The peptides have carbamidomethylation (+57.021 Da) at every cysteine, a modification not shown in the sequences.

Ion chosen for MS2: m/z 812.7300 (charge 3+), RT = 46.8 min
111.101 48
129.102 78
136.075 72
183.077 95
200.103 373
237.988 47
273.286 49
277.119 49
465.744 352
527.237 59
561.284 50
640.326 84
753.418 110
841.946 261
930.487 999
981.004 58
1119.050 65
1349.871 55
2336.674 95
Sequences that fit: {"AQFEYDPAKDDLIPCKEAGIR": "60%"}
Precursor neutral mass: 2435.168 Da
What each peak is: 930.49 y8, 465.74 y8²⁺, 841.95 y15²⁺, 981.00 y17²⁺ +YD, 1119.05 y19²⁺ +FE, 200.10 b2 +AQ, 183.08 b2-NH3, 277.12 int FE, 640.33 int PAKDDL, 136.08 imm. Y

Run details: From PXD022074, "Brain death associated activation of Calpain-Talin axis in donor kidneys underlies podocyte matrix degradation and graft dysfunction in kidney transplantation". The sample was obtained from Homo sapiens. The proteins had been digested by trypsin. Acquisition was done on Q Exactive HF.